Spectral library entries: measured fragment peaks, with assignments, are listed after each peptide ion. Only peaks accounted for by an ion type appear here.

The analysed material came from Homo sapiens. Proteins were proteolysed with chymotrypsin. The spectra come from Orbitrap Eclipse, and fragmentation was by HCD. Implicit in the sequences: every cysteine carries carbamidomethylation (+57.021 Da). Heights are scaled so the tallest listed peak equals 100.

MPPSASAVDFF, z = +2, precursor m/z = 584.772
120.081 100 Imm-F
143.118 7 int(AV-CO)
166.086 40 y1
171.113 7 int(AV)
201.106 7 a2
215.103 4 int(VD)
229.100 6 b2
235.108 22 int(DF-CO)
263.103 5 int(DF)
282.145 4 int(PPS)
286.140 6 int(AVD)
313.154 13 y2
343.161 6 int(PSAS)
353.182 7 int(PPSA)
440.214 6 int(PPSAS)
466.212 4 b5-H2O
484.223 7 b5
511.250 11 int(PPSASA)
553.245 4 b6-H2O
571.254 6 b6
624.280 9 b7-H2O
642.292 25 b7
741.359 14 b8
838.382 4 b9-H2O
856.386 39 b9
1003.456 5 b10
Chance of being right: 99%

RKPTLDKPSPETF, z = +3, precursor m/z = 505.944
120.080 96 Imm-F
166.086 100 y1
249.121 11 y2-H2O
267.134 46 y2
356.210 11 b6 2+
420.260 10 b7 2+
512.299 18 b9 2+
625.347 35 b11 2+
666.860 17 b12-H2O 2+
675.871 17 b12 2+
711.416 57 b6
839.512 23 b7
Chance of being right: 99%

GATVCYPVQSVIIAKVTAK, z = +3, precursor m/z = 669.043
129.102 32 y1-H2O
136.075 13 Imm-Y
201.123 22 y2-NH3
212.103 59 b3-H2O
230.113 100 b3
311.172 28 b4-H2O
325.187 19 int(PVQ)
617.395 16 y6
677.427 68 y13 2+
730.481 21 y7
758.960 35 y14 2+
838.978 21 y15 2+
843.565 39 y8
1029.660 22 y10
1157.729 23 y11
1353.848 43 y13
Chance of being right: 99%

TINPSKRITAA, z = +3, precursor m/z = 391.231
157.097 4 int(PS-CO)
161.092 7 y2
173.092 5 int(TA)
184.108 4 int(NP-CO)
185.091 2 int(PS)
187.144 100 a2
197.128 5 b2-H2O
200.139 2 int(IN-CO)
212.103 3 int(NP)
215.139 9 b2
228.134 5 int(IN)
373.729 5 y7 2+
413.250 4 y8-H2O 2+
422.256 41 y8 2+
426.239 3 b4
469.289 3 int(PSKR)
470.275 3 y9-H2O 2+
470.766 5 y9-NH3 2+
479.277 9 y9 2+
531.323 8 y5
659.420 15 y6
683.419 4 int(PSKRIT)
728.442 4 y7-H2O
746.450 38 y7
780.433 3 b7-NH3
825.489 2 y8-H2O
843.502 33 y8
Chance of being right: 99%